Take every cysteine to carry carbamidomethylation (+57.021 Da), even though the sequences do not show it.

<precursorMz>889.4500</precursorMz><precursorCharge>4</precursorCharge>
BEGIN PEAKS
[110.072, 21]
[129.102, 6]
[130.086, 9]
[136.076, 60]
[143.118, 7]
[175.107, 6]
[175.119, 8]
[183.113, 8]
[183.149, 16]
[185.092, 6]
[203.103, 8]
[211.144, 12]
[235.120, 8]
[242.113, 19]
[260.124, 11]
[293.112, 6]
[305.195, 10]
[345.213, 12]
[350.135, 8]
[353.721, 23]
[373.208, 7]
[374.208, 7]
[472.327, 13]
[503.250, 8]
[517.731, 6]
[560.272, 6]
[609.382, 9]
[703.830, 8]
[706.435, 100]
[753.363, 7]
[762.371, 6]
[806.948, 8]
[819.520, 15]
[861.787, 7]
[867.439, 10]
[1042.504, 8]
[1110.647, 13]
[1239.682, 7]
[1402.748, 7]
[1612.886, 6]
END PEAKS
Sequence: ASGRTTGIVMDSGDGVTHTVPIYEGYALPHAILR
Confidence: 0.90
Also possible: none in contention
Modified residues: none
Molecular formula: C156H248N44O49S
Error: -7.8 ppm
Bonds covered: 9 of 33
Measured neutral mass: 3553.771 Da
Order taken from the database: A1-V20, P21-I22, G25-A27, A31-L33
Assignments:
y1 +R: 175.12
y4 +AIL: 472.33
y5 +H: 609.38
y5++: 305.20
y6 +P: 706.44
y6++: 353.72
y7 +L: 819.52
y10 +GYA: 1110.65
y11 +E: 1239.68
y12 +Y: 1402.75
y14 +PI: 1612.89
y14++: 806.95
y6-NH3++: 345.21
internal-TT-CO: 175.11
internal-PI-CO: 183.15
internal-TT-H2O: 185.09
internal-TT: 203.10
internal-PI: 211.14
internal-PH: 235.12
internal-TTG-H2O: 242.11
internal-TTG: 260.12
internal-YE: 293.11
internal-YEG: 350.14
internal-TTGI: 373.21
internal-PIY: 374.21
internal-PIYE: 503.25
internal-PIYEG: 560.27
imm H: 110.07
imm Y: 136.08

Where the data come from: The sample analysed here came from Homo sapiens. Recorded for this sample: material: peripheral blood mononuclear cells; treatment: inflammatory stimulation; extract: nuclear proteins; method: Q Exactive LC-MS/MS. The method of fragmentation was HCD.